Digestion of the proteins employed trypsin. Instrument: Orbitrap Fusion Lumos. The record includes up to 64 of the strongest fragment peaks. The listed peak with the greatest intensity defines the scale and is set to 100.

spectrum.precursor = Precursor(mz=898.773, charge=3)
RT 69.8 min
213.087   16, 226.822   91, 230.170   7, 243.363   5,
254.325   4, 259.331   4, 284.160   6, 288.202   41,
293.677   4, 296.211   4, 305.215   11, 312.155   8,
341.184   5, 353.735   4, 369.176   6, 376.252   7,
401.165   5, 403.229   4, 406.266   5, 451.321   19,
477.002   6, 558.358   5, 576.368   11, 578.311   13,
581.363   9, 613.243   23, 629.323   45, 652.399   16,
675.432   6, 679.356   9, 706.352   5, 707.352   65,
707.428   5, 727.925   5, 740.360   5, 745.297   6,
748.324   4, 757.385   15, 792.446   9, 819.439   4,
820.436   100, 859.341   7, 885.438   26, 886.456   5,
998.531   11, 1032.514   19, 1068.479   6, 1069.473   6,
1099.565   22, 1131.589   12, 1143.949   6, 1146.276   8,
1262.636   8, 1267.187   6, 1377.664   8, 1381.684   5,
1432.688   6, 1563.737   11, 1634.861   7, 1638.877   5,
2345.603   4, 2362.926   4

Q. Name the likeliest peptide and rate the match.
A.
#1 (tmtpro)-TGDEIPDVGEDYTLQQPEDIR (near certain, 99%)

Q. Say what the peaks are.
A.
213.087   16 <internal PD>, 226.822   91 <?>, 230.170   7 <?>, 243.363   5 <?>,
254.325   4 <?>, 259.331   4 <?>, 284.160   6 <?>, 288.202   41 <y2+>,
293.677   4 <?>, 296.211   4 <?>, 305.215   11 <cleaved tag>, 312.155   8 <internal PDV>,
341.184   5 <?>, 353.735   4 <?>, 369.176   6 <internal PDVG>, 376.252   7 <?>,
401.165   5 <internal DVGE>, 403.229   4 <y3+>, 406.266   5 <b1+>, 451.321   19 <?>,
477.002   6 <?>, 558.358   5 <?>, 576.368   11 <?>, 578.311   13 <b3+>,
581.363   9 <?>, 613.243   23 <internal PDVGED>, 629.323   45 <y5+>, 652.399   16 <?>,
675.432   6 <?>, 679.356   9 <a4+>, 706.352   5 <?>, 707.352   65 <b4+>,
707.428   5 <?>, 727.925   5 <?>, 740.360   5 <y6-NH3+>, 745.297   6 <?>,
748.324   4 <?>, 757.385   15 <y6+>, 792.446   9 <a5+>, 819.439   4 <?>,
820.436   100 <b5+>, 859.341   7 <?>, 885.438   26 <y7+>, 886.456   5 <?>,
998.531   11 <y8+>, 1032.514   19 <b7+>, 1068.479   6 <?>, 1069.473   6 <?>,
1099.565   22 <y9+>, 1131.589   12 <b8+>, 1143.949   6 <?>, 1146.276   8 <?>,
1262.636   8 <y10+>, 1267.187   6 <?>, 1377.664   8 <y11+>, 1381.684   5 <?>,
1432.688   6 <b11+>, 1563.737   11 <y13+>, 1634.861   7 <?>, 1638.877   5 <?>,
2345.603   4 <?>, 2362.926   4 <?>

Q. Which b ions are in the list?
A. b1, b3, b4, b5, b7, b8 and b11.

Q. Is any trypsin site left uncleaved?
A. No missed cleavages.

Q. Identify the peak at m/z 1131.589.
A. The annotation at m/z 1131.589 is b8+, which stands for the first 8 residues (TGDEIPDV), charge 1+.